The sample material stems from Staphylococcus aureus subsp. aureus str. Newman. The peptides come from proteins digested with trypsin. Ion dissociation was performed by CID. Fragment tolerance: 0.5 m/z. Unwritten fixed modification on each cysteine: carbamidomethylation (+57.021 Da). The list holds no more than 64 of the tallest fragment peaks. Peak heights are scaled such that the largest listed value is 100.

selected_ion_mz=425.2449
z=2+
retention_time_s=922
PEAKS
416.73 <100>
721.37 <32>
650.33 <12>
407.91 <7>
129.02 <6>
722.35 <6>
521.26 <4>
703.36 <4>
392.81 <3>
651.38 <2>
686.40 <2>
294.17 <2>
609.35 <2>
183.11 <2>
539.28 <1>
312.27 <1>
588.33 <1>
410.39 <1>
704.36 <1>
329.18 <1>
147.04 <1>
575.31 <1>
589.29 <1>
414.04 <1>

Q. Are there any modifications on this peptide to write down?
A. The answer is no.

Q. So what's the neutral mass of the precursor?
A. 848.475 Da; that is (m/z − 1.00728) times 2.

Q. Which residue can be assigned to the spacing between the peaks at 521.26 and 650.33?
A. The residue matching the gap of 129.07 is glutamate (E), residue mass 129.04.

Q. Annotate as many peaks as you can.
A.
294.17,y2 +FK
521.26,y4 +IN
650.33,y5 +E
721.37,y6 +A
329.18,b3 +KAE
129.02,y1-H2O
183.11,b2-NH3
686.40,b6-NH3
651.38,y5 isotope
722.35,y6 isotope

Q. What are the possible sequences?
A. KAEINFK 99%